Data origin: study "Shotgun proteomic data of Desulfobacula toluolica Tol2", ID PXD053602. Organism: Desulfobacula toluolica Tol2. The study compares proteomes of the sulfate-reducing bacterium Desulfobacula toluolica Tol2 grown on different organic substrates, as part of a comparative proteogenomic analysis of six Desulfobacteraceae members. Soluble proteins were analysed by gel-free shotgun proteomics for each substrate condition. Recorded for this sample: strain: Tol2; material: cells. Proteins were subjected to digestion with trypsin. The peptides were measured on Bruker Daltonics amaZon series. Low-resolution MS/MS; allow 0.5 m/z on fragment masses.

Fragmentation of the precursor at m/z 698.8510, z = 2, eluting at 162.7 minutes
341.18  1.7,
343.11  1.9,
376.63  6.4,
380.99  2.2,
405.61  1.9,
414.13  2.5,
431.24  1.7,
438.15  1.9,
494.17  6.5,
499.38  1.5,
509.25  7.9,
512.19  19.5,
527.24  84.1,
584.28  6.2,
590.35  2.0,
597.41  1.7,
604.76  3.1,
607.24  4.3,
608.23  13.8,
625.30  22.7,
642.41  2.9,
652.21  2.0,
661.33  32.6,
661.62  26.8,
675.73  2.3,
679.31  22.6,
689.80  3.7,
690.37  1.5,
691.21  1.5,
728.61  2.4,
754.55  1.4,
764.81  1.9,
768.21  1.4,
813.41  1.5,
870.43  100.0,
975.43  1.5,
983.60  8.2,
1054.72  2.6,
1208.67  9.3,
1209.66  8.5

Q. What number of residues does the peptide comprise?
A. The peptide is 15 residues long.

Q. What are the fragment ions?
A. 431.24 is y4, 870.43 is y9, 983.60 is y10 +I, 1054.72 is y11 +A, 343.11 is b4, 414.13 is b5 +A, 527.24 is b6 +I, 584.28 is b7 +G, 1208.67 is b13, 625.30 is y6-18, 509.25 is b6-18, 679.31 is b8-18, 689.80 is prec-18(2+), 1209.66 is b13 13C

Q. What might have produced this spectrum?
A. GVADAIGIGPDEILG
Conf.: firm

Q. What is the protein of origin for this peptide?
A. Catalase (katA, K0NFC6), residues 471 to 485.

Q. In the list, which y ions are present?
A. y4, y9, y10 and y11.

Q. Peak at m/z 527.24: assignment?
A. The annotation at m/z 527.24 is b6, which stands for the first 6 residues (GVADAI), charge 1+.

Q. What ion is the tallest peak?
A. The peak at m/z 870.43 belongs to y9, i.e. the last 9 residues (GIGPDEILG), charge 1+.